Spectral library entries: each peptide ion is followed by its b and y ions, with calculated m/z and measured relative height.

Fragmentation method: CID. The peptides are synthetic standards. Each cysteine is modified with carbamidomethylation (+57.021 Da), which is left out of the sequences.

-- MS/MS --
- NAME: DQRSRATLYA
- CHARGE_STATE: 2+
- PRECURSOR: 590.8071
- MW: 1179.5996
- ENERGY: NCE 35
m/e,Int.,annotation
408.21,2,b7 2+
464.75,1,b8 2+
533.29,100,y9 2+
546.28,2,b9 2+
781.42,1,y7

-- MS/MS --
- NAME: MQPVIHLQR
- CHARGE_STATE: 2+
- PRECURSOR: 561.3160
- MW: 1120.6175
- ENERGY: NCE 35
m/e,Int.,annotation
175.12,3,y1
260.11,23,b2
277.16,7,y4 2+
303.18,2,y2
333.71,3,y5 2+
357.16,2,b3
416.26,3,y3
431.77,100,y7 2+
456.23,4,b4
474.26,5,b8 2+
495.80,2,y8 2+
553.32,43,y4
569.31,2,b5
666.40,10,y5
706.37,3,b6
765.47,3,y6
819.45,3,b7
862.53,92,y7
947.51,3,b8

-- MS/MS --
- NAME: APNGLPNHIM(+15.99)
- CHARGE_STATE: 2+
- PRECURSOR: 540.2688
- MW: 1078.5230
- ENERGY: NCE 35
m/e,Int.,annotation
166.05,6,y1
169.10,2,b2
279.14,6,y2
283.14,1,b3
314.15,2,y5 2+
340.16,4,b4
401.20,6,b8 2+
416.20,4,y3
453.25,22,b5
456.22,3,y8 2+
457.75,8,b9 2+
504.75,43,y9 2+
530.24,10,y4
627.29,100,y5
664.34,3,b7
740.38,5,y6
797.40,12,y7
801.40,6,b8
911.44,11,y8
914.48,11,b9

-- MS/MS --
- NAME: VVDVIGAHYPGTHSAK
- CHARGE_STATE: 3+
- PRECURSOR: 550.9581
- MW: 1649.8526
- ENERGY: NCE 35
m/e,Int.,annotation
199.14,5,b2
314.17,3,b3
413.24,3,b4
499.25,1,y9 2+
526.32,3,b5
534.76,2,y10 2+
563.28,7,y11 2+
619.82,15,y12 2+
669.35,8,y13 2+
697.36,4,y7
717.36,2,b14 2+
726.87,100,y14 2+
776.40,7,y15 2+

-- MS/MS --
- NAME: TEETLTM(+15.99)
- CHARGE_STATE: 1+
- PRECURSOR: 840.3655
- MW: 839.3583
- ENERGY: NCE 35
m/e,Int.,annotation
267.10,27,y2
360.14,17,b3
380.18,27,y3
461.19,12,b4
481.23,30,y4
574.27,100,b5
610.28,24,y5
675.32,80,b6
739.32,5,y6

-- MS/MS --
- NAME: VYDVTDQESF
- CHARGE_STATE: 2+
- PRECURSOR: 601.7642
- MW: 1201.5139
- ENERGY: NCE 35
m/e,Int.,annotation
253.12,29,y2
263.14,9,b2
378.17,33,b3
382.16,30,y3
477.23,77,b4
510.22,100,y4
578.28,53,b5
625.25,61,y5
693.31,55,b6
726.29,100,y6
821.37,36,b7
825.36,18,y7
940.39,6,y8
950.41,54,b8
1037.44,74,b9

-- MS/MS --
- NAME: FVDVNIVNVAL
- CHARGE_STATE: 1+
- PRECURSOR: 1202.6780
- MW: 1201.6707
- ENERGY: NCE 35
m/e,Int.,annotation
575.28,2,b5
688.37,9,b6
742.45,3,y7
787.43,12,b7
841.51,2,y8
901.48,13,b8
956.54,1,y9
1000.55,100,b9
1055.61,2,y10
1071.58,50,b10

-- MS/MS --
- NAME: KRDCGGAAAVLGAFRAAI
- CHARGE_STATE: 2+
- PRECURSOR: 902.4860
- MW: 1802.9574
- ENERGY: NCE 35
m/e,Int.,annotation
285.20,10,b2
400.23,34,b3
430.28,8,y4
444.21,5,b9 2+
459.28,3,y9 2+
493.75,5,b10 2+
494.80,4,y10 2+
530.32,5,y11 2+
550.29,3,b11 2+
560.26,4,b4
565.84,3,y12 2+
577.35,13,y5
578.80,5,b12 2+
594.35,8,y13 2+
614.32,8,b13 2+
617.28,6,b5
622.86,6,y14 2+
648.38,14,y6
674.30,17,b6
687.85,13,b14 2+
702.87,8,y15 2+
705.40,47,y7
745.34,22,b7
760.39,6,y16 2+
765.90,84,b15 2+
801.42,30,b16 2+
816.38,21,b8
818.49,55,y8
836.94,100,b17 2+
838.44,82,y17 2+
887.42,25,b9
917.56,19,y9
986.48,27,b10
988.59,25,y10
1059.63,27,y11
1099.57,27,b11
1130.67,12,y12
1156.59,23,b12
1187.69,17,y13
1227.63,22,b13
1244.71,29,y14
1374.69,9,b14
1404.74,86,y15
1519.77,51,y16

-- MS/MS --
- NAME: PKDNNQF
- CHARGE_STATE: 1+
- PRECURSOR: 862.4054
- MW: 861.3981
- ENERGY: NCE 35
m/e,Int.,annotation
294.14,3,y2
341.18,8,b3
408.19,4,y3
455.22,19,b4
522.23,4,y4
569.27,31,b5
637.26,8,y5
697.33,100,b6
765.35,13,y6

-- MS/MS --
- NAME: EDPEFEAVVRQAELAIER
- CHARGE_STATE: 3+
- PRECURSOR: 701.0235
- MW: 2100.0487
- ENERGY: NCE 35
m/e,Int.,annotation
304.16,3,y2
417.25,14,y3
465.26,5,y8 2+
488.28,22,y4
543.31,35,y9 2+
586.78,3,b10 2+
592.84,30,y10 2+
601.37,30,y5
642.38,38,y11 2+
650.81,5,b11 2+
677.89,27,y12 2+
686.33,8,b12 2+
730.41,32,y6
742.41,62,y13 2+
750.85,3,b13 2+
801.45,19,y7
807.39,8,b14 2+
815.95,35,y14 2+
880.47,8,y15 2+
899.45,19,b16 2+
917.39,3,b8
929.51,100,y8